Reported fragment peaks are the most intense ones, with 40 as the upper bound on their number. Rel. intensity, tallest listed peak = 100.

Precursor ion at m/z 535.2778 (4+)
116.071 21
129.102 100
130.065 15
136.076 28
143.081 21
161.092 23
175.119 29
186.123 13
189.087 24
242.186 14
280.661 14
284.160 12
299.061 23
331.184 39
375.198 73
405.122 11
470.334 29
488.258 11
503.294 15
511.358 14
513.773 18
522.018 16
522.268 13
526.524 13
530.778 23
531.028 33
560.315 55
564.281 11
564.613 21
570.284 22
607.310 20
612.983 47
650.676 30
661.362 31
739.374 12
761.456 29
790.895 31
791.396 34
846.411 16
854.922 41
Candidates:
#1 STLKQFVRDWSETGKAER 99%
Modified residues: none; Formula: C93H148N28O30; Monoisotopic mass: 2137.0916 Da; Precursor error: -4.4 ppm; Share of listed intensity explained: 61%; Bonds covered: 9 of 17; Species: Homo sapiens; Order not shown by the fragments: S1-T2, F6-E12, A16-E17
Annotated peaks:
116.071 21 none
129.102 100 none
130.065 15 none
136.076 28 none
143.081 21 none
161.092 23 a2+
175.119 29 y1+
186.123 13 int GK
189.087 24 b2+
242.186 14 int LK
280.661 14 y5++
284.160 12 b3-H2O+
299.061 23 none
331.184 39 y6++
375.198 73 y3+
405.122 11 none
470.334 29 none
488.258 11 y16++++
503.294 15 y4+
511.358 14 none
513.773 18 none
522.018 16 none
522.268 13 none
526.524 13 none
530.778 23 precursor-H2O++++
531.028 33 precursor-NH3++++
560.315 55 y5+
564.281 11 none
564.613 21 none
570.284 22 y14+++
607.310 20 none
612.983 47 y15+++
650.676 30 y16+++
661.362 31 y6+
739.374 12 b12++
761.456 29 none
790.895 31 y13++
791.396 34 y13++ isotope
846.411 16 y14-NH3++
854.922 41 y14++

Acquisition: The sample comes from Homo sapiens. Cleaved with trypsin. Fragmentation used: HCD.